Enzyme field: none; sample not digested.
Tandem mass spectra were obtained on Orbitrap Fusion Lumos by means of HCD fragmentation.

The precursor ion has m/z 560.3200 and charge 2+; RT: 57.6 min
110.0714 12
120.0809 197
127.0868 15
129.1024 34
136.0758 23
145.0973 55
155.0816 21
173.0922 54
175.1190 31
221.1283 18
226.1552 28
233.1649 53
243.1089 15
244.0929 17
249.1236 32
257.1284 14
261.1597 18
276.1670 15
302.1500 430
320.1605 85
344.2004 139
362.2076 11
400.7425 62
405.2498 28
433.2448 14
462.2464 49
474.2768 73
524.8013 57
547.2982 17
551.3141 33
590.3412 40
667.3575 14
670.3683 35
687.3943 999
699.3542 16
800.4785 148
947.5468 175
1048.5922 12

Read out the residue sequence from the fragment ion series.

Given a precursor m/z of 560.3200 and a charge of 2+, the neutral mass equals 1118.625 Da.

y series, C-terminal end first, starting from the mass of water plus a proton (19.018):
y1 175.1190: +156.1012 = R
y2 276.1670: +101.0480 = T
y3 462.2464: +186.0794 = W
y4 590.3412: +128.0948 = K
y5 687.3943: +97.0531 = P
y6 800.4785: +113.0842 = L/I
y7 947.5468: +147.0683 = F
y8 1048.5922: +101.0454 = T
Subtracting the last y ion from MH+: 71.04 = A

b series (read from the N-terminus; start 1.007, a proton):
b2 173.0922: +172.0849 = a mass that would fit A + T
b3 320.1605: +147.0683 = F
b4 433.2448: +113.0843 = L/I

Match: ATFLPKWTR, calculated mass 1118.624 Da. The mass differences alone cannot distinguish L from I.

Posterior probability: 0.99
Annotated peaks: 175.1190 -> y1 +R | 276.1670 -> y2 +T | 462.2464 -> y3 +W | 590.3412 -> y4 +K | 687.3943 -> y5 +P | 344.2004 -> y5 2+ | 800.4785 -> y6 +L | 400.7425 -> y6 2+ | 947.5468 -> y7 +F | 474.2768 -> y7 2+ | 1048.5922 -> y8 +T | 524.8013 -> y8 2+ | 173.0922 -> b2 +AT | 320.1605 -> b3 +F | 433.2448 -> b4 +L | 670.3683 -> y5-NH3 | 155.0816 -> b2-H2O | 302.1500 -> b3-H2O | 145.0973 -> a2 | 405.2498 -> a4 | 551.3141 -> precursor-H2O 2+ | 221.1283 -> int TF-CO | 226.1552 -> int PK | 233.1649 -> int FL-CO | 249.1236 -> int TF | 261.1597 -> int FL | 362.2076 -> int TFL | 120.0809 -> imm F